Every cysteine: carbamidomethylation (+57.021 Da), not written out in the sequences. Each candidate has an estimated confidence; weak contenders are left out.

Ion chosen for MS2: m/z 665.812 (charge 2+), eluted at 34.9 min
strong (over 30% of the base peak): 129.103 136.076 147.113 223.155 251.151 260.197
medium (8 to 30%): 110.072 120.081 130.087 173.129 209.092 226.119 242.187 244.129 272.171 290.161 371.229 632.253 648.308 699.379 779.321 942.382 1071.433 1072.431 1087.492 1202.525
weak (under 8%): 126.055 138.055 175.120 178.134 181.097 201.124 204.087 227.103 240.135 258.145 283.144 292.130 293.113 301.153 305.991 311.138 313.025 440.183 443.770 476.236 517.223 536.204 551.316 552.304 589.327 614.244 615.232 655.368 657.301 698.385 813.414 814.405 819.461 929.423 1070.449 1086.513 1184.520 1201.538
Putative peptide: KDGTDDFYQ[Deamidated]LK
Certainty: confident, 99%
Mods: deamidation on Q9
Chemical formula: C59H87N13O22
Theoretical neutral mass: 1329.6089 Da
Protein match: Serine/threonine-protein kinase 40 (STK40, Q8N2I9)
Residues: 56-66
Neutral mass: 1329.609 Da
Residues the ladder does not order: none
Explained peaks: 147.11 is y1, 260.20 is y2, 552.30 is y4, 699.38 is y5, 814.41 is y6, 929.42 is y7, 1087.49 is y9, 1202.53 is y10, 244.13 is b2, 301.15 is b3, 517.22 is b5, 632.25 is b6, 779.32 is b7, 942.38 is b8, 1071.43 is b9, 1184.52 is b10, 129.10 is y1-H2O, 130.09 is y1-NH3, 242.19 is y2-H2O, 371.23 is y3-H2O, 1070.45 is y9-NH3, 226.12 is b2-H2O, 227.10 is b2-NH3, 283.14 is b3-H2O, 614.24 is b6-H2O, 615.23 is b6-NH3, 657.30 is parent-NH3 2+, 293.11 is int. YQ[Deamidated], 311.14 is int. FY, 440.18 is int. FYQ[Deamidated], 120.08 is imm. F, 136.08 is imm. Y, 1072.43 is b9 M+1

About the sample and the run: The material is from Homo sapiens. Proteins were subjected to digestion with trypsin. These are HCD spectra.